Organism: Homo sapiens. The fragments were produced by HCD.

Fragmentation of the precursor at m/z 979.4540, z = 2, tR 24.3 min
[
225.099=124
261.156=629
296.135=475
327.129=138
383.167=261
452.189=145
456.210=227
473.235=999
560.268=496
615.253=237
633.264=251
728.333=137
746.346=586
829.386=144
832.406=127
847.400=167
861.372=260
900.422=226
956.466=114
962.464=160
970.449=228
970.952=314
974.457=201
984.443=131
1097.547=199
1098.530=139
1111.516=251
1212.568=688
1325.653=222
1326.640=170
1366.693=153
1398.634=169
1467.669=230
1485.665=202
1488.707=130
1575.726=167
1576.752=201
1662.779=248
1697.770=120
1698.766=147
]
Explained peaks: HS internal 225.099, y2 261.156, b3 296.135, PDN internal 327.129, b4 383.167, b5-H2O 452.189, y4-NH3 456.210, y4 473.235, y5 560.268, b6-H2O 615.253, b6 633.264, b7-H2O 728.333, b7 746.346, b8-H2O 829.386, b8 847.400, y7 861.372, y15 2+ 900.422, p-H2O 2+ 970.449, p-NH3 2+ 970.952, y8 974.457, b9 984.443, b10 1097.547, y9 1111.516, b11 1212.568, y11 1325.653, b12 1398.634, b13-H2O 1467.669, b13 1485.665, y12 1488.707, y13 1575.726, y14 1662.779, b15 1697.770, b15 isotope 1698.766
Putative peptide: TGHSSYITHLDWSPDNK
Match probability: 0.99
Formula: C86H124N24O29
Calculated monoisotopic mass: 1956.8966 Da
Error: -1.6 ppm
Matched intensity: 90%
Bonds covered: 13 of 16
Species: Homo sapiens
Precursor neutral mass: 1956.893 Da